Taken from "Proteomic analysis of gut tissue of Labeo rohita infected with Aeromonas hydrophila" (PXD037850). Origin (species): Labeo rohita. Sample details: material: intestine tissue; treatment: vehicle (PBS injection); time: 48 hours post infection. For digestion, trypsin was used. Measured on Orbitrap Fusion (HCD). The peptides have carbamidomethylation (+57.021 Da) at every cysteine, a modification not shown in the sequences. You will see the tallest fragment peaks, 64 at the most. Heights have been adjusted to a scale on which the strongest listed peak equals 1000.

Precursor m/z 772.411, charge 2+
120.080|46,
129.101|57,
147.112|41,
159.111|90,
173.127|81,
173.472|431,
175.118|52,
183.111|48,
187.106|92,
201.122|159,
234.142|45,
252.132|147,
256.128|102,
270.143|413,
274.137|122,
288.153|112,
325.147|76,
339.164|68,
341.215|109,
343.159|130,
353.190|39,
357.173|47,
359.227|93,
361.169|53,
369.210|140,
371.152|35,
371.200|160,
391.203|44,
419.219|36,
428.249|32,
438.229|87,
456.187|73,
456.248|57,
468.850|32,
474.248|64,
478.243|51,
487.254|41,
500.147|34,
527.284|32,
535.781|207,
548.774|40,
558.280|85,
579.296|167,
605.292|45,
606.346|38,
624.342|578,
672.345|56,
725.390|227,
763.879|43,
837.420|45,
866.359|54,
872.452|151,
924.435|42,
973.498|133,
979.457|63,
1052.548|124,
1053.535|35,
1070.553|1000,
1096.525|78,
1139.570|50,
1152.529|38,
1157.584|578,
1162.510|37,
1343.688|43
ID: LSSVSPTFTPGVHSK 0.99
Mods: none | Molecular formula: C69H110N18O22 | Calculated mass: 1542.8042 Da | Intensity explained: 72% | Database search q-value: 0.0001 | Protein: Synaptopodin-2 (H4Q32_005278, A0ABQ8N0C9) | Location: 674-688 | Residues whose order the peaks leave open: L1-S2, G11-V12
Annotation:
  120.080 immonium F
  129.101 y_1-18
  147.112 y_1
  159.111 int(SV-28)
  173.127 a_2
  183.111 b_2-18
  187.106 int(SV)
  201.122 b_2
  234.142 y_2
  256.128 int(TPG)
  270.143 b_3-18
  274.137 int(SSV)
  288.153 b_3
  353.190 y_3-18
  361.169 int(SSVS)
  369.210 b_4-18
  371.200 y_3
  391.203 int(PGVH)
  474.248 b_5
  478.243 y_9-18^2
  487.254 y_9^2
  527.284 y_5
  535.781 y_10^2
  579.296 y_11^2
  624.342 y_6
  672.345 b_7
  725.390 y_7
  763.879 parent-17^2
  872.452 y_8
  973.498 y_9
  1052.548 y_10-18
  1053.535 y_10-17
  1070.553 y_10
  1139.570 y_11-18
  1157.584 y_11
  1343.688 y_13